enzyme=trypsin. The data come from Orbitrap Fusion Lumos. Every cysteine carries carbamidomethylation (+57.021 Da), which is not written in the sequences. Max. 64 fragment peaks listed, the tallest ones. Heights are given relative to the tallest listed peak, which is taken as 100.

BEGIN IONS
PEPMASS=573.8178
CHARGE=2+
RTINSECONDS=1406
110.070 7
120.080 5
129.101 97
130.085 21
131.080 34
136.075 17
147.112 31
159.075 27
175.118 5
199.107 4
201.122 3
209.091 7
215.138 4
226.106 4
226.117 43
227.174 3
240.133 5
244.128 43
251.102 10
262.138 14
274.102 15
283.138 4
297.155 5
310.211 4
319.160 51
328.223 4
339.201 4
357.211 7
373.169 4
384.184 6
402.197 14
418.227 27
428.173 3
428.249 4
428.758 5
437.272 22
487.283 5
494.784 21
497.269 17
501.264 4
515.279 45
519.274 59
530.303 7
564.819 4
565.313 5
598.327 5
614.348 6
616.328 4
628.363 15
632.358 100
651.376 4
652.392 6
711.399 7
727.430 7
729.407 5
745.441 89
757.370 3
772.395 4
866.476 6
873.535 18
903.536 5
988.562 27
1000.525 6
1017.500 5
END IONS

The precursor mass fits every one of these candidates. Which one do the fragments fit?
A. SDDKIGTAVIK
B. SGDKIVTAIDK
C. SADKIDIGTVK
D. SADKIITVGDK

The answer is D, SADKIITVGDK. The number of matched b and y ions is 3 for A, 5 for B, 13 for C and 19 for D.

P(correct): 99%
Fragment assignments: 632.358 = y6, 129.101 = y1-H2O, 745.441 = y7, 519.274 = y5, 319.160 = y3, 515.279 = b5, 244.128 = y2-H2O, 131.080 = a2, 147.112 = y1, 418.227 = y4, 159.075 = b2, 988.562 = y9, 437.272 = y8 2+, 494.784 = y9 2+, 130.085 = y1-NH3, 873.535 = y8, 497.269 = b5-H2O, 274.102 = b3, 628.363 = b6, 402.197 = b4, 262.138 = y2, 727.430 = y7-H2O, 357.211 = internal DKI, 530.303 = y10 2+, 711.399 = b7-H2O, 384.184 = b4-H2O, 1000.525 = b10, 614.348 = y6-H2O, 487.283 = a5, 428.758 = y8-NH3 2+, 729.407 = b7, 215.138 = internal IT, 328.223 = internal IIT, 373.169 = internal TVGD, 501.264 = y5-H2O, 564.819 = precursor-H2O 2+, 428.249 = internal ADKI, 310.211 = internal IIT-H2O, 201.122 = internal TV, 227.174 = internal II